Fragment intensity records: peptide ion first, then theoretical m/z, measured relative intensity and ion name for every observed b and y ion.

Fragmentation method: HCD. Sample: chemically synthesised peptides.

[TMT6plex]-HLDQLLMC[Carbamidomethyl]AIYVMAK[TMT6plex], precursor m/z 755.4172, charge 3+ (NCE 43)
Mz 298.17 Int 90 = b(3)++
Mz 362.20 Int 999 = b(4)++
Mz 367.23 Int 160 = b(1)+
Mz 376.28 Int 350 = y(1)+
Mz 418.75 Int 709 = b(5)++
Mz 447.31 Int 420 = y(2)+
Mz 475.29 Int 210 = b(6)++
Mz 480.31 Int 100 = b(2)+
Mz 540.81 Int 20 = b(7)++
Mz 578.35 Int 460 = y(3)+
Mz 595.34 Int 420 = b(3)+
Mz 677.42 Int 230 = y(4)+
Mz 723.40 Int 599 = b(4)+
Mz 836.48 Int 549 = b(5)+
Mz 840.49 Int 180 = y(5)+
Mz 949.57 Int 310 = b(6)+
Mz 953.57 Int 30 = y(6)+
Mz 1080.61 Int 120 = b(7)+
Mz 1240.64 Int 30 = b(8)+
Mz 1311.68 Int 20 = b(9)+

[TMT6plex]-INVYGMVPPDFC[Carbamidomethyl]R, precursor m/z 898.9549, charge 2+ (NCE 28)
Mz 175.12 Int 120 = y(1)+
Mz 343.25 Int 330 = b(1)+
Mz 457.30 Int 180 = b(2)+
Mz 482.22 Int 999 = y(3)+
Mz 556.37 Int 290 = b(3)+
Mz 694.30 Int 40 = y(5)+
Mz 719.43 Int 190 = b(4)+
Mz 776.45 Int 120 = b(5)+
Mz 791.35 Int 579 = y(6)+
Mz 907.49 Int 360 = b(6)+
Mz 1006.56 Int 829 = b(7)+
Mz 1021.46 Int 60 = y(8)+
Mz 1078.48 Int 200 = y(9)+
Mz 1241.54 Int 240 = y(10)+
Mz 1315.69 Int 310 = b(10)+
Mz 1340.61 Int 50 = y(11)+
Mz 1454.66 Int 170 = y(12)+

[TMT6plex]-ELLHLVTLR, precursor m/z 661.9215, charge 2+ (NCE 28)
Mz 175.12 Int 999 = y(1)+
Mz 288.20 Int 120 = y(2)+
Mz 359.21 Int 839 = b(1)+
Mz 361.72 Int 360 = b(4)++
Mz 418.27 Int 350 = b(5)++
Mz 467.80 Int 300 = b(6)++
Mz 472.30 Int 410 = b(2)+
Mz 488.32 Int 130 = y(4)+
Mz 518.32 Int 390 = b(7)++
Mz 574.87 Int 190 = b(8)++
Mz 585.38 Int 719 = b(3)+
Mz 601.40 Int 190 = y(5)+
Mz 722.44 Int 390 = b(4)+
Mz 738.46 Int 699 = y(6)+
Mz 835.52 Int 360 = b(5)+
Mz 851.55 Int 380 = y(7)+
Mz 934.59 Int 410 = b(6)+
Mz 964.63 Int 649 = y(8)+
Mz 1148.72 Int 270 = b(8)+

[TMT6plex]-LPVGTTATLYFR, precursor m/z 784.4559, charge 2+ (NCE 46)
Mz 175.12 Int 759 = y(1)+
Mz 322.19 Int 160 = y(2)+
Mz 343.25 Int 999 = b(1)+
Mz 440.31 Int 100 = b(2)+
Mz 485.25 Int 170 = y(3)+
Mz 539.38 Int 160 = b(3)+
Mz 596.40 Int 150 = b(4)+
Mz 598.33 Int 120 = y(4)+
Mz 697.44 Int 130 = b(5)+
Mz 699.38 Int 70 = y(5)+
Mz 798.49 Int 90 = b(6)+
Mz 869.53 Int 90 = b(7)+
Mz 871.47 Int 90 = y(7)+
Mz 970.58 Int 60 = b(8)+
Mz 972.51 Int 30 = y(8)+
Mz 1029.54 Int 140 = y(9)+
Mz 1128.60 Int 70 = y(10)+
Mz 1225.66 Int 250 = y(11)+

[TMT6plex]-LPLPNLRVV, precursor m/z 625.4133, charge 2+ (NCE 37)
Mz 217.15 Int 40 = y(2)+
Mz 343.25 Int 999 = b(1)+
Mz 349.22 Int 30 = y(6)++
Mz 373.26 Int 20 = y(3)+
Mz 440.31 Int 30 = b(2)+
Mz 486.34 Int 20 = y(4)+
Mz 517.34 Int 180 = b(7)++
Mz 553.39 Int 200 = b(3)+
Mz 566.87 Int 20 = b(8)++
Mz 697.44 Int 80 = y(6)+
Mz 764.49 Int 50 = b(5)+
Mz 810.52 Int 10 = y(7)+
Mz 877.57 Int 20 = b(6)+
Mz 907.57 Int 490 = y(8)+

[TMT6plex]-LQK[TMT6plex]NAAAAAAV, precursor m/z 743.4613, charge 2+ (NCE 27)
Mz 189.12 Int 20 = y(2)+
Mz 343.25 Int 30 = b(1)+
Mz 471.31 Int 10 = b(2)+
Mz 507.33 Int 40 = b(5)++
Mz 542.85 Int 140 = b(6)++
Mz 578.37 Int 280 = b(7)++
Mz 613.88 Int 539 = b(8)++
Mz 649.40 Int 979 = b(9)++
Mz 684.92 Int 999 = b(10)++
Mz 1084.69 Int 10 = b(6)+
Mz 1143.67 Int 10 = y(10)+
Mz 1155.72 Int 10 = b(7)+

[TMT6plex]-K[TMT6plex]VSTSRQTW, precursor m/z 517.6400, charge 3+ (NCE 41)
Mz 205.10 Int 735 = y(1)+
Mz 294.22 Int 490 = b(1)++
Mz 306.14 Int 396 = y(2)+
Mz 343.75 Int 396 = b(2)++
Mz 387.27 Int 434 = b(3)++
Mz 437.79 Int 659 = b(4)++
Mz 481.31 Int 923 = b(5)++
Mz 559.36 Int 999 = b(6)++
Mz 587.43 Int 170 = b(1)+
Mz 677.34 Int 264 = y(5)+
Mz 778.38 Int 528 = y(6)+
Mz 865.42 Int 754 = y(7)+
Mz 961.61 Int 170 = b(5)+
Mz 964.48 Int 867 = y(8)+